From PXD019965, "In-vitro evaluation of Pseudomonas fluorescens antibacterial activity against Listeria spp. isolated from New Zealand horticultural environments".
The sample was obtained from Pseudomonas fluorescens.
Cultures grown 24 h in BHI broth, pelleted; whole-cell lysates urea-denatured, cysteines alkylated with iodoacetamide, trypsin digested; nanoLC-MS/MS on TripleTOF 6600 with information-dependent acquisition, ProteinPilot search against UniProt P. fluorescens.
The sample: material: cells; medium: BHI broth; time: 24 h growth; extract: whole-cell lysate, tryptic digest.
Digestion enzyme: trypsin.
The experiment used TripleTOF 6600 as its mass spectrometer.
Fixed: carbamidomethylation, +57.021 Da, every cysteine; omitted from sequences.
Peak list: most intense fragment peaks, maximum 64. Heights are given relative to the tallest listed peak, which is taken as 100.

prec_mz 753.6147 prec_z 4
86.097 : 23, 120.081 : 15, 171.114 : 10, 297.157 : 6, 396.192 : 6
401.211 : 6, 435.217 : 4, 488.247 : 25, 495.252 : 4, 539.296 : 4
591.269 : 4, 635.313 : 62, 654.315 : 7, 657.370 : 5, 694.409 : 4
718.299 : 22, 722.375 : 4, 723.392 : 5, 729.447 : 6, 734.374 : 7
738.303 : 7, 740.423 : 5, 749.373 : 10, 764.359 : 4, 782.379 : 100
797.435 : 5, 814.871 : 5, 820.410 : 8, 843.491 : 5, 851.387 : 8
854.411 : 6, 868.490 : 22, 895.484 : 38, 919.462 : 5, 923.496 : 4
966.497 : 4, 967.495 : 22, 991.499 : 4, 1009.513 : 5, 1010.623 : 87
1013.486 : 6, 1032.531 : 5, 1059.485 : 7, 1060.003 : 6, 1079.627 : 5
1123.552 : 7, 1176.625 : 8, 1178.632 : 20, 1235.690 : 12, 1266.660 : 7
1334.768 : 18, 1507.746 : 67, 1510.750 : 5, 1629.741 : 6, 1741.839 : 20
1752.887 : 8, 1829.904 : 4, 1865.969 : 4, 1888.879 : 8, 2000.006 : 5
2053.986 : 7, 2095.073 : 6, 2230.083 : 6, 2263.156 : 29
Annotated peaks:
401.21 → y3
488.25 → y4
635.31 → y5
782.38 → y6
895.48 → y7
1009.51 → y8
1123.55 → y9
718.30 → b6
764.36 → b14²⁺
814.87 → b15²⁺
1741.84 → b16
1888.88 → b17
2230.08 → b20
991.50 → y8-H2O
734.37 → y12-NH3²⁺
749.37 → prec-NH3⁴⁺
86.10 → imm(L/I)
120.08 → imm(F)
Suggested sequence: MM[Oxidation]RPGEPPTKDAAETLFNNLFFSPER (tentative) or M[Oxidation]MRPGEPPTKDAAETLFNNLFFSPER (speculative)
The doubt is over which residue is modified.
Protein match: DNA-directed RNA polymerase subunit beta (rpoB, Q3K5Y1); Protein positions: 374-399; Protein's organism: Pseudomonas fluorescens